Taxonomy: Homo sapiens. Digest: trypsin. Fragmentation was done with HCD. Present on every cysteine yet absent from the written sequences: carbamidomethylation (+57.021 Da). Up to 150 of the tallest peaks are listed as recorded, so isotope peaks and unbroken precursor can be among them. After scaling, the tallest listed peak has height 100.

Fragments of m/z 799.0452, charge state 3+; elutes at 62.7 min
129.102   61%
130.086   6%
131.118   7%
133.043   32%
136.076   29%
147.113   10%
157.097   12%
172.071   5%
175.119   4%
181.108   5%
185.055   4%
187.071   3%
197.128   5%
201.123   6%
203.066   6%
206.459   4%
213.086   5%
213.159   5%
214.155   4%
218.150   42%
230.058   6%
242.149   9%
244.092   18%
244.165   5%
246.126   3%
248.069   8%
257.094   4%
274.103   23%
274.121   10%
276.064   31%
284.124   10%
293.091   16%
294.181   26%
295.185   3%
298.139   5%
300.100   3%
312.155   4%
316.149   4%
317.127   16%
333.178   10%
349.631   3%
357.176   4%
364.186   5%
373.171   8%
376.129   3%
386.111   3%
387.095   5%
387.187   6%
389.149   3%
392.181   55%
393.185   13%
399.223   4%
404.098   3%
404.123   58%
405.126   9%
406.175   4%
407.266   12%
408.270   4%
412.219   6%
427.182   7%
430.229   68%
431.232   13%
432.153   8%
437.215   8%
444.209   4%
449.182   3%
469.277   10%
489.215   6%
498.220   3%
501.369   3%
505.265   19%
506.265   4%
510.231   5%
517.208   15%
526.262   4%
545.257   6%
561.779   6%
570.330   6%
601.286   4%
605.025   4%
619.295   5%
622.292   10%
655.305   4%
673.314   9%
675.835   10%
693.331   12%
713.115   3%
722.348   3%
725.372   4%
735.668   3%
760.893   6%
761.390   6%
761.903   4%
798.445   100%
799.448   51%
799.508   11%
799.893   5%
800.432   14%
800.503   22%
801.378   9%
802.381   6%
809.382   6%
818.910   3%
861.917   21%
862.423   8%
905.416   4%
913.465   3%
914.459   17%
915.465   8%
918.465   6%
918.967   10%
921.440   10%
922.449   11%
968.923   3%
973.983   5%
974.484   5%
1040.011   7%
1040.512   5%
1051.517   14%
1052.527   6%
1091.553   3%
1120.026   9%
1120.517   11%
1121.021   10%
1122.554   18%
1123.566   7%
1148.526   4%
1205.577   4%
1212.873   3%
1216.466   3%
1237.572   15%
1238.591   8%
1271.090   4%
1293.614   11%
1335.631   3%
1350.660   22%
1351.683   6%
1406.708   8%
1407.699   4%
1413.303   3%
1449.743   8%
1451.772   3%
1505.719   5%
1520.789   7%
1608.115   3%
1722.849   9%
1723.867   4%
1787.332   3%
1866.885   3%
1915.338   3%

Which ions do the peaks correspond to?
ion	m/z
a1+	129.102
y1-NH3+	130.086
imm. C(cam)	133.043
y1+	147.113
b1+	157.097
int(SD-H2O)	185.055
int(DA)	187.071
y2-NH3+	201.123
int(SD)	203.066
int(DP)	213.086
int(VL)	213.159
int(QI-CO)	214.155
y2+	218.150
int(QI)	242.149
int(DQ)	244.092
int(CD-CO)	248.069
int(SDA)	274.103
int(CD)	276.064
int(PDA)	284.124
y3-NH3+	316.149
b2+	317.127
y3+	333.178
int(DQI)	357.176
int(SDAV)	373.171
int(ISDA)	387.187
y7-H2O++	392.181
int(DAVL)	399.223
int(CDQ)	404.123
int(CDQ) M+1	405.126
y4-H2O+	412.219
y4+	430.229
y4+ M+1	431.232
b3+	432.153
int(LDAH)	437.215
int(DQIS)	444.209
int(CDQI)	517.208
y9++	526.262
y5+	545.257
y10++	561.779
y11++	619.295
y6-H2O+	655.305
y6+	673.314
y12++	675.835
y13++	725.372
y14++	760.893
y14++ M+1	761.390
y7+	801.378
y7+ M+1	802.381
y15-H2O++	809.382
b15++	861.917
b15++ M+1	862.423
y8+	914.459
y8+ M+1	915.465
y17++	918.465
y17++ M+1	918.967
y18-NH3++	973.983
y18-NH3++ M+1	974.484
y19++	1040.011
y19++ M+1	1040.512
y9+	1051.517
y9+ M+1	1052.527
y20++	1120.026
y10+	1122.554
y10+ M+1	1123.566
y11+	1237.572
y12+	1350.660
y13+	1449.743
y14+	1520.789
y16+	1722.849

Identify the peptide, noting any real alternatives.
[+43.0058]-ICDQISDAVLDAHLQQDPDAK [almost certain, 99%]

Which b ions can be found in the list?
b1, b2, b3 and b15.

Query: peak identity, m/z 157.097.
m/z 157.097 = b1+; the first residue (I), charge 1+.

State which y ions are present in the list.
y1, y2, y3, y4, y5, y6, y7, y8, y9, y10, y11, y12, y13, y14, y16, y17, y19 and y20.